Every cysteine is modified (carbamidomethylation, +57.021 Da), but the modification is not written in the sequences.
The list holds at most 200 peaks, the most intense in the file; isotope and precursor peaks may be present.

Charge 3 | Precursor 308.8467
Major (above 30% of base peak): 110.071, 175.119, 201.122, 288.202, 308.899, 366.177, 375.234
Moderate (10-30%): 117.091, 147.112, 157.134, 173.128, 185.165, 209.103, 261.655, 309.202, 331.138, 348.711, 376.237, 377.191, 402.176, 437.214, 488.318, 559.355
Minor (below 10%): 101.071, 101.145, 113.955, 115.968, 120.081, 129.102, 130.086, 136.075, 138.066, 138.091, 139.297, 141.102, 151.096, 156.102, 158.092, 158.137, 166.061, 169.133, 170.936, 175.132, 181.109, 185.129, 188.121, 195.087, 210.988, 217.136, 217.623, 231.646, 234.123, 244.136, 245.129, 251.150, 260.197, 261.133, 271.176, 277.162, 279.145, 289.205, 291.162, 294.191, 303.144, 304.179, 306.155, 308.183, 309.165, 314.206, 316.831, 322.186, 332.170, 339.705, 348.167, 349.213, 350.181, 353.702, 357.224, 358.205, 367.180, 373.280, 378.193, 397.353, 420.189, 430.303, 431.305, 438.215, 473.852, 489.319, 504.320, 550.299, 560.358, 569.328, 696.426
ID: DIHALSIR - 99%
Mods: none
Mass error: -0.6 ppm
Bond coverage: 6 of 7
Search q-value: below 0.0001
Organism: Marchantia polymorpha
Measured neutral mass: 923.518 Da
Order not shown by the fragments: D1-I2
Peak labels: 110.071 = Imm-H, 157.134 = AL-28 internal, 158.092 = y1-17, 158.137 = AL-28 internal+i, 175.119 = y1, 181.109 = HA-28 internal, 185.129 = AL internal, 188.121 = y3^2, 201.122 = a2, 209.103 = HA internal, 251.150 = IH internal, 271.176 = y2-17, 288.202 = y2, 289.205 = y2+i, 314.206 = LSI internal, 322.186 = IHA internal, 339.705 = y6-18^2, 348.167 = b3-18, 348.711 = y6^2, 349.213 = y6^2+i, 357.224 = y3-18, 358.205 = y3-17, 366.177 = b3, 367.180 = b3+i, 375.234 = y3, 376.237 = y3+i, 437.214 = b4, 438.215 = b4+i, 488.318 = y4, 489.319 = y4+i, 550.299 = b5, 559.355 = y5, 560.358 = y5+i

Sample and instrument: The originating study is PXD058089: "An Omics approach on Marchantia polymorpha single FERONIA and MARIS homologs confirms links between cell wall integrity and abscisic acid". The specimen is from Marchantia polymorpha. Sample details: run type: fraction series; material: thallus with rhizoids; pooled conditions: Tak-1, Tak-2, Mpfer-1, Mpmri-1; extract: strong cation exchange fractionation; fraction: SCX fraction 8. Protein cleavage by trypsin. Spectra from Q Exactive Plus, fragmentation method HCD.